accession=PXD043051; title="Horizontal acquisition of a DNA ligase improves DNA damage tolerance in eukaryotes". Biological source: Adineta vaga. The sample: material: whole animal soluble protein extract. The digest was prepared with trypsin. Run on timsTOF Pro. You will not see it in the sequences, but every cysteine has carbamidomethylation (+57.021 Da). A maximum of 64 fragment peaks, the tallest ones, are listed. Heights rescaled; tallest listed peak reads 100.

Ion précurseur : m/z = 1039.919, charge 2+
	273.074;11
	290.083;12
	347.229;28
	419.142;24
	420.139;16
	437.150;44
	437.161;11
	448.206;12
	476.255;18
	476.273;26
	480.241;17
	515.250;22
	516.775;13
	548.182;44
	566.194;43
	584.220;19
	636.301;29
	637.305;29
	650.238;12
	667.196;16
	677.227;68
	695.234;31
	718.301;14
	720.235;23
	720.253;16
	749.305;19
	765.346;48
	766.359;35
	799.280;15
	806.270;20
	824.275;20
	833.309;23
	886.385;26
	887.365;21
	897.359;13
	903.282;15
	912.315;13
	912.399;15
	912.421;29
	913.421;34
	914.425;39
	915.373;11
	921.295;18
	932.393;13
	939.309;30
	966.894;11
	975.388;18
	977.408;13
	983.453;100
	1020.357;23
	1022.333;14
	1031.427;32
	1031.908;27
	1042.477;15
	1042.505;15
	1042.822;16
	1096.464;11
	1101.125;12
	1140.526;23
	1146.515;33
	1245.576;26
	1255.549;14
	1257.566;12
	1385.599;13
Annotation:
y3 347.229
y4 476.273
y5 636.301
y6 765.346
y7 912.421
y9 1140.526
y10 1255.549
y15(2+) 975.388
b2 290.083
b3 437.150
b4 566.194
b5 695.234
b6 824.275
b7 939.309
y14-H2O(2+) 886.385
y15-NH3(2+) 966.894
b3-H2O 419.142
b4-H2O 548.182
b5-H2O 677.227
b6-H2O 806.270
b7-H2O 921.295
b8-H2O 1020.357
Candidate: ECFEEEDVEFECELSK
Probability: 99%
Other contenders: -
PTMs: only the fixed ones
Formula: C87H127N19O36S2
Calculated monoisotopic mass: 2077.8133 Da
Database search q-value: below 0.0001